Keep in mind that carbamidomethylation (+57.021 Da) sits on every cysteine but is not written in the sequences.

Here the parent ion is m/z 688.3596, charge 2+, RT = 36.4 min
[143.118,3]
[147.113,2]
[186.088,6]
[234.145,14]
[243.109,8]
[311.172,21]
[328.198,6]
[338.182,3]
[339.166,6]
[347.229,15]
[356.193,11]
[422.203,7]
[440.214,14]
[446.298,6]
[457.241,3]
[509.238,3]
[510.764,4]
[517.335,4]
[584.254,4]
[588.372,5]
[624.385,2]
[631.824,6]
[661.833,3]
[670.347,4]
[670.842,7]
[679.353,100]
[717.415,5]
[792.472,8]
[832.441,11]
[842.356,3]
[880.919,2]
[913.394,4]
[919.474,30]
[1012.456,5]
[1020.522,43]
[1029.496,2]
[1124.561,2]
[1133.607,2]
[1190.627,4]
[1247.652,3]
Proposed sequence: QGGITSDQ[+0.9840]AAVISK [confident, 99%]
Modified residues: deamidation on Q8 | Calculated mass: 1374.6991 Da | Precursor error: +4.0 ppm | Explained intensity: 82% | Bond coverage: 13 of 13 | Neutral mass: 1374.705 Da | Stretches of unproven order: none
Fragment annotation: 147.113 y1 | 234.145 y2 | 347.229 y3 | 446.298 y4 | 517.335 y5 | 588.372 y6 | 717.415 y7 | 832.441 y8 | 919.474 y9 | 1020.522 y10 | 510.764 y10^2 | 1133.607 y11 | 1190.627 y12 | 1247.652 y13 | 186.088 b2 | 243.109 b3 | 356.193 b4 | 457.241 b5 | 338.182 b4-H2O | 339.166 b4-NH3 | 440.214 b5-NH3 | 842.356 b9-NH3 | 913.394 b10-NH3 | 1012.456 b11-NH3 | 1124.561 b12-H2O | 328.198 a4 | 679.353 precursor-H2O^2

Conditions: The sample is from Homo sapiens. Cleavage enzyme: trypsin. Method used for fragmentation: HCD.